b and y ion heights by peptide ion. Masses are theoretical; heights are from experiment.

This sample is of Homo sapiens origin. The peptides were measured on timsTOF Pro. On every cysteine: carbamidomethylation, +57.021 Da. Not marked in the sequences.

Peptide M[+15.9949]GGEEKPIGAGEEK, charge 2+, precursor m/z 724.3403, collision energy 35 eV
205.064|229 <b2>
262.086|205 <b3>
276.155|398 <y2>
391.128|357 <b4>
405.198|382 <y3>
462.219|470 <y4>
520.171|494 <b5>
533.257|365 <y5>
590.278|912 <y6>
648.266|217 <b6>
703.362|189 <y7>
745.319|253 <b7>
800.415|1000 <y8>
858.403|209 <b8>
915.424|197 <b9>
928.510|349 <y9>
986.461|165 <b10>
1043.483|165 <b11>
1057.552|125 <y10>
1172.525|229 <b12>
1186.595|221 <y11>
1243.616|80 <y12>
1300.638|92 <y13>
1301.568|189 <b13>

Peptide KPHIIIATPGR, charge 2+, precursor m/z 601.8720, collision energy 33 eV
226.155|204 <b2>
329.193|140 <y3>
363.214|169 <b3>
430.241|394 <y4>
476.298|169 <b4>
501.278|428 <y5>
589.382|187 <b5>
614.362|353 <y6>
702.466|41 <b6>
727.446|1000 <y7>
773.503|61 <b7>
840.530|431 <y8>
874.551|122 <b8>
977.589|359 <y9>
1074.642|189 <y10>

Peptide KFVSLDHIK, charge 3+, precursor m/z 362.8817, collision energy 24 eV
313.187|508 <y5++>
375.239|292 <b3>
397.256|308 <y3>
462.271|392 <b4>
512.283|975 <y4>
575.355|433 <b5>
625.367|542 <y5>
690.382|217 <b6>
712.399|1000 <y6>
811.467|658 <y7>

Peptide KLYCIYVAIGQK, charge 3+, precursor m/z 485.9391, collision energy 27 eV
283.144|160 <b4++>
332.193|451 <y3>
405.250|316 <b3>
445.277|153 <y4>
446.269|153 <y8++>
516.314|1000 <y5>
565.280|299 <b4>
591.323|149 <b10++>
615.382|521 <y6>
678.364|424 <b5>
778.446|174 <y7>
841.428|538 <b6>
940.496|83 <b7>
1011.533|170 <b8>

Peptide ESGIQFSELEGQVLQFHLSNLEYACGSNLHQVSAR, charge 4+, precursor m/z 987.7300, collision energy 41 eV
274.103|209 <b3>
333.188|765 <y3>
387.187|522 <b4>
432.257|383 <y4>
462.754|469 <y8++>
515.246|522 <b5>
534.781|713 <y10++>
560.315|391 <y5>
614.796|513 <y11++>
650.315|1000 <y12++>
662.314|826 <b6>
697.374|409 <y6>
731.846|617 <y13++>
749.346|687 <b7>
810.458|574 <y7>
852.910|713 <y15++>
878.389|400 <b8>
924.501|209 <y8>
953.447|87 <y17++>
991.473|469 <b9>
1068.554|522 <y10>
1078.519|104 <y19++>
1120.516|383 <b10>
1122.550|609 <b20++>
1152.053|409 <y20++>
1179.092|487 <b21++>
1216.082|487 <y21++>
1228.585|174 <y11>
1272.624|191 <y22++>
1299.622|252 <y12>
1322.158|226 <y23++>
1414.698|678 <y25++>
1479.220|96 <y26++>

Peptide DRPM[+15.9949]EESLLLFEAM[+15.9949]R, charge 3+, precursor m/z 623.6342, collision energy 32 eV
391.697|473 <y6++>
393.191|247 <y3>
431.174|570 <b7++>
516.224|247 <b4>
522.234|1000 <y4>
544.258|699 <b9++>
645.266|559 <b5>
669.302|409 <y5>
774.309|570 <b6>
782.387|516 <y6>
861.341|559 <b7>
974.425|742 <b8>
1008.555|247 <y8>
1087.509|409 <b9>

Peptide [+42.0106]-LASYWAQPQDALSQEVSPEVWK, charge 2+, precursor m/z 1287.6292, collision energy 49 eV
477.234|352 <b4>
658.356|1000 <y5>
663.314|626 <b5>
734.351|352 <b6>
745.388|483 <y6>
844.456|527 <y7>
862.409|769 <b7>

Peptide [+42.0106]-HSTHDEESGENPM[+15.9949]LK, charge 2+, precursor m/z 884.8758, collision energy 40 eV
260.197|483 <y2>
505.215|1000 <b4>
620.242|207 <b5>
749.285|655 <b6>
804.392|733 <y7>
878.328|362 <b7>
891.424|845 <y8>
1020.467|629 <y9>
1149.509|396 <y10>

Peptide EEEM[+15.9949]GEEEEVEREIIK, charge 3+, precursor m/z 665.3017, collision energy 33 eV
373.281|562 <y3>
443.771|810 <y7++>
502.324|267 <y4>
572.814|524 <y9++>
701.857|486 <y11++>
730.367|1000 <y12++>
803.885|276 <y13++>
868.406|943 <y14++>
886.536|448 <y7>